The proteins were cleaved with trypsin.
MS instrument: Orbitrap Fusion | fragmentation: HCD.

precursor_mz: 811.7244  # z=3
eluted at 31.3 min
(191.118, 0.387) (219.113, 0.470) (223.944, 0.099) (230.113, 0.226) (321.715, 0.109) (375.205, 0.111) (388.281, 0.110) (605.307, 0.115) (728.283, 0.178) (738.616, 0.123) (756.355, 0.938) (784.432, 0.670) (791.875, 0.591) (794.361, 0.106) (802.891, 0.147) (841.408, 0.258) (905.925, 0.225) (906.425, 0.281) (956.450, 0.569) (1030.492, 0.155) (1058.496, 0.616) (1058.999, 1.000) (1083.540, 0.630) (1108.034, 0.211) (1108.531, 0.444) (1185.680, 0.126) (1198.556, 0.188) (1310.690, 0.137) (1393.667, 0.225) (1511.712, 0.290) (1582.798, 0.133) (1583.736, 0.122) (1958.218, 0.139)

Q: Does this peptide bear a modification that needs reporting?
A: Negative.

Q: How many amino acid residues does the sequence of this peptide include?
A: Residues: 23.

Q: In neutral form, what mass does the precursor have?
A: It comes to 2432.151 Da, via (m/z − 1.00728) × 3.

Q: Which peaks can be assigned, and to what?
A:
* 784.432 = y7
* 1083.540 = y10 +PSD
* 1198.556 = y11 +D
* 1511.712 = y14 +PTD
* 756.355 = y14++
* 791.875 = y15++ +A
* 841.408 = y16++ +V
* 905.925 = y17++ +E
* 956.450 = y18++ +T
* 1058.496 = y20++ +GF
* 1108.034 = y21++ +V
* 219.113 = b2 +AF
* 375.205 = b4 +VG
* 605.307 = b6-H2O
* 191.118 = a2
* 906.425 = y17++ M+1
* 1058.999 = y20++ M+1
* 1108.531 = y21++ M+1

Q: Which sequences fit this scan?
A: AFVGFTEVAPTDDPSDPEGTKPR
Estimated probability: 99%

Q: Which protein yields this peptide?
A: Phage tail sheath protein (FEAC_28460, A0A0D8FR14), residues 30 to 52.

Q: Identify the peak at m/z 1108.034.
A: The ion y21++ accounts for m/z 1108.034: the last 21 residues (VGFTEVAPTDDPSDPEGTKPR), charge 2+.

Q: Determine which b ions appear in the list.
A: b2 and b4.

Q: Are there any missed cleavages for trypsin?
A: None.